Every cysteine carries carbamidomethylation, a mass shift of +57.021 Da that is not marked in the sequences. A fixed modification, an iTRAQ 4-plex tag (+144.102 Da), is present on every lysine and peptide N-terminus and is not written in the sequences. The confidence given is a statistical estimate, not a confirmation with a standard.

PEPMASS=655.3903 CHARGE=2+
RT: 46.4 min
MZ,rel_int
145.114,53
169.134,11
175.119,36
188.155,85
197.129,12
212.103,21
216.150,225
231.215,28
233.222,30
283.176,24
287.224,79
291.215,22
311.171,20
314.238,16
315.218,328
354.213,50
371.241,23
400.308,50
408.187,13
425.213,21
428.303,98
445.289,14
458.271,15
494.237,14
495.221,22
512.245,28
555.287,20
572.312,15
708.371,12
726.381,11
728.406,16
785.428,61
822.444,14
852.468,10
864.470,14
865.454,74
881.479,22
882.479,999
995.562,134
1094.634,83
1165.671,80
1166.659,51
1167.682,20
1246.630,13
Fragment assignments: y1+ at 175.119 | y3+ at 371.241 | y4+ at 458.271 | y5+ at 572.312 | y7+ at 728.406 | y8+ at 785.428 | y9+ at 882.479 | y10+ at 995.562 | y11+ at 1094.634 | b1+ at 216.150 | b2+ at 315.218 | b3+ at 428.303 | y3-NH3+ at 354.213 | y5-NH3+ at 555.287 | y9-H2O+ at 864.470 | y9-NH3+ at 865.454 | a2+ at 287.224 | a3+ at 400.308 | int. PV-CO at 169.134 | int. PV at 197.129 | int. PGG at 212.103 | int. PGGV at 311.171 | int. PGGVN at 425.213 | int. PGGVNS at 512.245
Match: AVIPGGVNSPVR
Reliability: high
Mods: only the fixed ones
Molecular formula: C55[13C]3H100N17[15N]O16
Theoretical neutral mass: 1308.7636 Da
Intensity explained: 81%
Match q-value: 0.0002
Protein match: Glutamate-1-semialdehyde 2,1-aminomutase (hemL, A0AB74E9C8)
Location: 13-24
Taxon: Neisseria gonorrhoeae
Observed mass: 1308.766 Da
Order taken from the database: G6-V7, P10-V11

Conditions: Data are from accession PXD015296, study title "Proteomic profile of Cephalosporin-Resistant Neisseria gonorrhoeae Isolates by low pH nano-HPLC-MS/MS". The sample was obtained from Neisseria gonorrhoeae. Recorded for this sample: material: cells; medium: GC agar; time: 20 h growth; extract: whole-cell lysate, tryptic peptides; itraq channels: reference strain ATCC 49226 (114) and three cephalosporin-resistant clinical isolates (115, 116, 117). Enzyme: trypsin. Which instrument? Q Exactive.